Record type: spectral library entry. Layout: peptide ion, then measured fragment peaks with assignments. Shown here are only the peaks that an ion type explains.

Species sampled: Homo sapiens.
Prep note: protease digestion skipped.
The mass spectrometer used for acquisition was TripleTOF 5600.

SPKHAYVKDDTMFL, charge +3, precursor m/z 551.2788
{1373.648, 999} "b12"
{120.081, 954} "immonium F"
{1651.805, 897} "parent"
{1520.717, 799} "b13"
{279.168, 430} "y2"
{132.100, 186} "y1"
{1224.629, 174} "b11-H2O"
{521.285, 172} "b5"
{783.413, 154} "b7"
{1242.636, 153} "b11"
{760.841, 146} "b13²⁺"
{110.072, 144} "immonium H"
{1355.635, 135} "b12-H2O"
{432.236, 128} "b4-H2O"
{313.190, 118} "b3"
{136.073, 94} "immonium Y"
{684.341, 89} "b6"
Probability correct: 99%

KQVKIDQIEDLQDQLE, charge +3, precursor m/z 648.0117
{841.455, 999} "b14²⁺"
{1681.867, 759} "b14"
{261.147, 608} "y2"
{1553.820, 581} "b13"
{599.322, 514} "b10²⁺"
{1794.956, 500} "b15"
{1197.616, 397} "b10"
{1310.730, 355} "b11"
{1082.616, 320} "b9"
{1535.835, 265} "b13-H2O"
{487.207, 252} "y4-NH3"
{356.231, 234} "b3"
{1438.781, 200} "b12"
{357.173, 171} "internal IDQ"
Probability correct: 99%

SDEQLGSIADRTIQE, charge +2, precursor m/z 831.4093
{1089.550, 999} "y10"
{1202.638, 589} "y11"
{1032.539, 421} "y9"
{258.109, 316} "y2-H2O"
{1386.678, 310} "b13"
{945.502, 274} "y8"
{460.160, 229} "b4"
{1273.591, 225} "b12"
{332.120, 224} "b3"
{628.282, 177} "b12-H2O²⁺"
{175.070, 158} "a2"
Probability correct: 99%